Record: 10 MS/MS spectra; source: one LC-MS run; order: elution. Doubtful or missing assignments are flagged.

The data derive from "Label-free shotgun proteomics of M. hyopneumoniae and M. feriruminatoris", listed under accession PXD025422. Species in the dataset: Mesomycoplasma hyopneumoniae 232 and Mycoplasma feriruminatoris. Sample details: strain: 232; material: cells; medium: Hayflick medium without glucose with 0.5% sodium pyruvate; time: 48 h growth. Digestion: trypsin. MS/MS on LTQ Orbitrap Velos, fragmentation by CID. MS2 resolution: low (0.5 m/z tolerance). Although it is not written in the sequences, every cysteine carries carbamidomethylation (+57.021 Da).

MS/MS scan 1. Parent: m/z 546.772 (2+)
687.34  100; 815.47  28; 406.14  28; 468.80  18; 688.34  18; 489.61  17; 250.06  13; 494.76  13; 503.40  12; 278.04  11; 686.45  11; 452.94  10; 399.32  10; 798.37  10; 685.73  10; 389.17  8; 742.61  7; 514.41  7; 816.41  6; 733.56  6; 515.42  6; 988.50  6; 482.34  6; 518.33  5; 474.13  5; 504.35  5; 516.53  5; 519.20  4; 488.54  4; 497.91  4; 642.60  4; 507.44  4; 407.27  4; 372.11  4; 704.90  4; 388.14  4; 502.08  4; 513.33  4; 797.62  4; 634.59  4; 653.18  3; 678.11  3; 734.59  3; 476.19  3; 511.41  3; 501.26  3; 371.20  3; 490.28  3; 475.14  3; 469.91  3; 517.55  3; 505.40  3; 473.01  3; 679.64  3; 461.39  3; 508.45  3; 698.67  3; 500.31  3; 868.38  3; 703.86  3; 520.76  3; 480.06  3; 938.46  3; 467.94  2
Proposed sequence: NYQPSNIEK - fair, 70%
Fragment annotation: a2 = 250.06, b2 = 278.04, y3-H2O = 371.20, b3-H2O = 388.14, y7-H2O^2 = 399.32, b3 = 406.14, b3 isotope = 407.27, y8^2 = 489.61, y4 = 503.40, y4 isotope = 504.35, y6 = 687.34, y6 isotope = 688.34, y7-NH3 = 798.37, y7 = 815.47, y7 isotope = 816.41

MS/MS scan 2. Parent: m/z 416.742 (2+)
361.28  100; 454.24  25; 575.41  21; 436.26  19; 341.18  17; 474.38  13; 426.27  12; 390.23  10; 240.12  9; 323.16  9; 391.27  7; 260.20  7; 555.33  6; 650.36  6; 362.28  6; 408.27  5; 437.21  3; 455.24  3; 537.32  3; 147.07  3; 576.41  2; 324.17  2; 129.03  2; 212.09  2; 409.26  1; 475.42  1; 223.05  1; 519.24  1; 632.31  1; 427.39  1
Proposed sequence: EQTITIK - firm, 98%
Molecular formula: C36H65N9O13; Explained intensity: 70%; Backbone bonds with an ion: 5 of 6
Fragment annotation: y1 = 147.07, b2-H2O = 240.12, y2 = 260.20, b3-H2O = 341.18, y3 = 361.28, y3 isotope = 362.28, b4-H2O = 454.24, y4 = 474.38, y4 isotope = 475.42, b5-H2O = 555.33, y5 = 575.41, y5 isotope = 576.41

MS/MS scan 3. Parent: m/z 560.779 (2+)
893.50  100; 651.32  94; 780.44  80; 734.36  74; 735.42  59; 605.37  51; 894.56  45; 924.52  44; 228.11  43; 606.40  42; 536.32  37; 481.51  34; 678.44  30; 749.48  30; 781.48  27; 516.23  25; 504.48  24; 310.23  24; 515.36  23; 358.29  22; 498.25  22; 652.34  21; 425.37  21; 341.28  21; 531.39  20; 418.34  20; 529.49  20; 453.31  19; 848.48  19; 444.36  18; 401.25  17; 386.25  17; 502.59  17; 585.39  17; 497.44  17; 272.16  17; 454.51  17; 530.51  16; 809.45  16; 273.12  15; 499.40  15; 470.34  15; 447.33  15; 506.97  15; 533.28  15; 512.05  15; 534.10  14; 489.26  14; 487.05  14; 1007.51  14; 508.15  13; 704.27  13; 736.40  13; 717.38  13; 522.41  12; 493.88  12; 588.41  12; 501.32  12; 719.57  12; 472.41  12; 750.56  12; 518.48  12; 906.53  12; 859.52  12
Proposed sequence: INLEDPEYK - good, 90%
Molecular formula: C50H77N11O18; Explained intensity: 37%; Backbone bonds with an ion: 6 of 8
Fragment annotation: b2 = 228.11, y2 = 310.23, b3 = 341.28, y7^2 = 447.33, b4-NH3 = 453.31, b4 = 470.34, y8^2 = 504.48, y4 = 536.32, b5 = 585.39, y5 = 651.32, y5 isotope = 652.34, y6 = 780.44, y6 isotope = 781.48, y7 = 893.50, y7 isotope = 894.56, y8 = 1007.51

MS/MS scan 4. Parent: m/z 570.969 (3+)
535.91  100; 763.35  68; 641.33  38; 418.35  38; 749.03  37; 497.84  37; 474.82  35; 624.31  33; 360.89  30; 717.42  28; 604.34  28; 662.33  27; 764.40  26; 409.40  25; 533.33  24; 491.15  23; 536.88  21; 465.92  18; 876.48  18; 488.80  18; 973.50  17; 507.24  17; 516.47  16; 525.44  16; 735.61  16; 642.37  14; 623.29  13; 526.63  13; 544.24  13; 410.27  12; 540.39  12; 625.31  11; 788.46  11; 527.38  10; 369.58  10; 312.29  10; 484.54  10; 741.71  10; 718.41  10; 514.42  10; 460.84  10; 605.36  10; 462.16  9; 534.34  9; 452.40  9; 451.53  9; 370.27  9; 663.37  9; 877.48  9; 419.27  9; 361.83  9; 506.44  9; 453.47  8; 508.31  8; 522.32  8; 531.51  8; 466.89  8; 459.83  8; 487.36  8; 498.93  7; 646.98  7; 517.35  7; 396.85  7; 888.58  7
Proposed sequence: QIRENPPITENMIR - firm, 99%
Molecular formula: C72H123N23O23S; Explained intensity: 55%; Backbone bonds with an ion: 8 of 13
Fragment annotation: a3 = 370.27, b7-H2O^2 = 409.40, b7^2 = 418.35, y3 = 419.27, b8-H2O^2 = 465.92, b8^2 = 474.82, y8^2 = 487.36, b9-H2O^2 = 516.47, b9^2 = 525.44, y4 = 533.33, y4 isotope = 534.34, y9^2 = 535.91, b5-H2O = 623.29, b5-NH3 = 624.31, b5-NH3 isotope = 625.31, b5 = 641.33, b5 isotope = 642.37, b11^2 = 646.98, y5 = 662.33, y5 isotope = 663.37, y12^2 = 735.61, y6 = 763.35, y6 isotope = 764.40, y7 = 876.48, y7 isotope = 877.48, y8 = 973.50

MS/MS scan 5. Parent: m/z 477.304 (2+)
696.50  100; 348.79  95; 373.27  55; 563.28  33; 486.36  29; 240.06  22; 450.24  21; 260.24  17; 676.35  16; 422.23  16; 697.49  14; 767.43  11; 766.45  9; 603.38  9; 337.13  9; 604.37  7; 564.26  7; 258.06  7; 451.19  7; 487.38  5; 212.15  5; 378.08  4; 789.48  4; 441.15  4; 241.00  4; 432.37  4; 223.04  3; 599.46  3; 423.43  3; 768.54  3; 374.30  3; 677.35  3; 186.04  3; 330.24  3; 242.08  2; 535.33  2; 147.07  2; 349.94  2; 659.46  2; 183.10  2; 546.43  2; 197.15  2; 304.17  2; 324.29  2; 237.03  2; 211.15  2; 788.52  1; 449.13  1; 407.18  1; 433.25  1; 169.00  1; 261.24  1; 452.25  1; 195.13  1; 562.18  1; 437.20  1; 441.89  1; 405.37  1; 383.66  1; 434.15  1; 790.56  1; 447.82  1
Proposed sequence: EQPLLILK - firm, 98%
Molecular formula: C45H80N10O12; Explained intensity: 75%; Backbone bonds with an ion: 6 of 7
Fragment annotation: y1 = 147.07, b2-H2O = 240.06, b2 = 258.06, y2 = 260.24, b3-H2O = 337.13, y6^2 = 348.79, y3 = 373.27, y3 isotope = 374.30, b4-H2O = 450.24, y4 = 486.36, y4 isotope = 487.38, b5-H2O = 563.28, y5 = 599.46, b6-H2O = 676.35, y6 = 696.50, y6 isotope = 697.49, b7-H2O = 789.48

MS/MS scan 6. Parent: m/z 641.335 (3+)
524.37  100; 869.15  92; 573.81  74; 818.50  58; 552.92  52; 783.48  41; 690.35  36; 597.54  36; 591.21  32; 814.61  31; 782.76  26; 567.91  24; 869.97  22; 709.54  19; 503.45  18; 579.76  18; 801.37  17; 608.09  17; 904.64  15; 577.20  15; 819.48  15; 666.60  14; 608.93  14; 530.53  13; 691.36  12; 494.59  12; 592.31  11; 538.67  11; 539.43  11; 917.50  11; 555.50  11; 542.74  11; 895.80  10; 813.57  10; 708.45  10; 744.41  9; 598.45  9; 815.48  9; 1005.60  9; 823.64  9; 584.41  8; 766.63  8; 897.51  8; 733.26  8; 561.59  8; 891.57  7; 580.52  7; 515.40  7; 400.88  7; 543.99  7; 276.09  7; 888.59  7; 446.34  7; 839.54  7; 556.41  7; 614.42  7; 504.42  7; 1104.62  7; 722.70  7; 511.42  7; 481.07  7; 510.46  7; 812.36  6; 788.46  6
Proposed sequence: KFAHLFFNVQVNDNTK - firm, 99%
Molecular formula: C89H132N24O24; Explained intensity: 35%; Backbone bonds with an ion: 10 of 15
Fragment annotation: b2 = 276.09, b7^2 = 446.34, b8^2 = 503.45, b9^2 = 552.92, y5 = 591.21, y5 isotope = 592.31, b5 = 597.54, b5 isotope = 598.45, b10-H2O^2 = 608.09, b11^2 = 666.60, y6 = 690.35, y6 isotope = 691.36, b6 = 744.41, y13^2 = 788.46, y7-NH3 = 801.37, y7 = 818.50, y7 isotope = 819.48, b7 = 891.57, y15^2 = 897.51, y8 = 917.50, b8 = 1005.60, b9 = 1104.62

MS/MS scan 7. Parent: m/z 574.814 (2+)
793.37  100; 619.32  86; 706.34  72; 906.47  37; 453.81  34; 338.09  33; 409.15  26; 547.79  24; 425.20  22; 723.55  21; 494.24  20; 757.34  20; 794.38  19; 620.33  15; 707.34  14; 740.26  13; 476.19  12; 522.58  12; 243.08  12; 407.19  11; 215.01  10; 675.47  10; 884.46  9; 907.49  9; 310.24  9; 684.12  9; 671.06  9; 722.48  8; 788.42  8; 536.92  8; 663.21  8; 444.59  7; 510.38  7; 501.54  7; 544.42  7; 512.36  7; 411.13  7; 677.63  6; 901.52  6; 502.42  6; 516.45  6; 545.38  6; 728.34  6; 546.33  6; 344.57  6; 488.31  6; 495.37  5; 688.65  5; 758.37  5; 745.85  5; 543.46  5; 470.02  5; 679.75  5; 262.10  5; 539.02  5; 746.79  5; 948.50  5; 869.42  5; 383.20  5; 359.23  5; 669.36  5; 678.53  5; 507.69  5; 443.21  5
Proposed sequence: ELLSSPIFDK - firm, 99%
Molecular formula: C53H85N11O17; Explained intensity: 60%; Backbone bonds with an ion: 7 of 9
Fragment annotation: a2 = 215.01, b2 = 243.08, y2 = 262.10, y5^2 = 310.24, b3-H2O = 338.09, y3 = 409.15, b4-H2O = 425.20, b4 = 443.21, y8^2 = 453.81, y9^2 = 510.38, y5 = 619.32, y5 isotope = 620.33, y6 = 706.34, y6 isotope = 707.34, b7 = 740.26, y7 = 793.37, y7 isotope = 794.38, b8-H2O = 869.42, y8 = 906.47, y8 isotope = 907.49

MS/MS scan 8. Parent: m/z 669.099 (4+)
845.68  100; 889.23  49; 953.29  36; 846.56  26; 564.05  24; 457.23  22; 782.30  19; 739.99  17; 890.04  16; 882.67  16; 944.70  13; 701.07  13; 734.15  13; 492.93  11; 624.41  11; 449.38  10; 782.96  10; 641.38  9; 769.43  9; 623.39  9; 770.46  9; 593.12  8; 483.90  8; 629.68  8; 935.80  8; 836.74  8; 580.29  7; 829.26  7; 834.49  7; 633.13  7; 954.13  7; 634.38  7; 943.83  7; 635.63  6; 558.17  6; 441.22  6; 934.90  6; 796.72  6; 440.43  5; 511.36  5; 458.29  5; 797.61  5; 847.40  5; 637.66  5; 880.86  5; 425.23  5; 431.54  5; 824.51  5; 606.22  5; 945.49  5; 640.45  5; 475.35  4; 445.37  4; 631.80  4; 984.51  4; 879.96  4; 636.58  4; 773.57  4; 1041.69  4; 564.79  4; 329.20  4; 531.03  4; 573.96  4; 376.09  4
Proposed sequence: KAEGAPSQQSPTTELTNYLPDLGKK - good, 90%
Molecular formula: C116H189N31O41; Explained intensity: 49%; Backbone bonds with an ion: 7 of 24
Fragment annotation: b3 = 329.20, y4 = 445.37, b9^2 = 449.38, b5 = 457.23, b5 isotope = 458.29, b10^2 = 492.93, y15^3 = 564.05, y16^3 = 593.12, b7-H2O = 623.39, b7-NH3 = 624.41, b7 = 641.38, y20^3 = 739.99, b8 = 769.43, y15^2 = 845.68, y16^2 = 889.23, y17^2 = 953.29, b10 = 984.51

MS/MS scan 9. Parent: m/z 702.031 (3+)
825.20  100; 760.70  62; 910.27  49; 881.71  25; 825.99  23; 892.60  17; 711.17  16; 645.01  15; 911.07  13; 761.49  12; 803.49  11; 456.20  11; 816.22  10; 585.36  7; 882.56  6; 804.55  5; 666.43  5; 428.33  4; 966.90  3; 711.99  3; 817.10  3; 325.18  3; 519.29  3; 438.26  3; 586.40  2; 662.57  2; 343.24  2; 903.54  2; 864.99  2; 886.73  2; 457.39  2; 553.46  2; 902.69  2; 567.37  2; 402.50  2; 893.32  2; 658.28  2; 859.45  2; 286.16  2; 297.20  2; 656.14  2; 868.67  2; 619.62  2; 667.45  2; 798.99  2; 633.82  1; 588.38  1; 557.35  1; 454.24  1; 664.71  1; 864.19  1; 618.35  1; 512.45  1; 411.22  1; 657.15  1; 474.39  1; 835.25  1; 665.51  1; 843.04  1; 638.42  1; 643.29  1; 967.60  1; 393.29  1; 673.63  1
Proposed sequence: GDLGLEVPYEEVPFQQKR - firm, 98%
Molecular formula: C95H146N24O30; Explained intensity: 74%; Backbone bonds with an ion: 8 of 17
Fragment annotation: b4-H2O = 325.18, b4 = 343.24, a5 = 428.33, b5-H2O = 438.26, b5 = 456.20, b5 isotope = 457.39, b6 = 585.36, b6 isotope = 586.40, y16^3 = 645.01, y10^2 = 662.57, b7-H2O = 666.43, b7-H2O isotope = 667.45, y11^2 = 711.17, y12^2 = 760.70, y6 = 803.49, y6 isotope = 804.55, y13-H2O^2 = 816.22, y13^2 = 825.20, y14^2 = 881.71, b16-H2O^2 = 892.60, y15^2 = 910.27

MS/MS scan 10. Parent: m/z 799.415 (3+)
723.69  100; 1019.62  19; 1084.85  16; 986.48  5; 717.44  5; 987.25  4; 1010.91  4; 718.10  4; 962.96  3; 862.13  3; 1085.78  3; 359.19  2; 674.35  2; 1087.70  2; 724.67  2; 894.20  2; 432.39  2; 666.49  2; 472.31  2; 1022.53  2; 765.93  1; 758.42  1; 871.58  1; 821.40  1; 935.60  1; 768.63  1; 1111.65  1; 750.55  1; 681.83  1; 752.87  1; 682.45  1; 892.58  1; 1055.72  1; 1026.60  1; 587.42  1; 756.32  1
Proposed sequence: KVNPNILLYGDFSNFSDLPSR - firm, 99%
Molecular formula: C109H166N28O33; Explained intensity: 23%; Backbone bonds with an ion: 4 of 20
Fragment annotation: y3 = 359.19, y6 = 674.35, b15^2 = 862.13, b17^2 = 962.96, b18^2 = 1019.62, y19^2 = 1084.85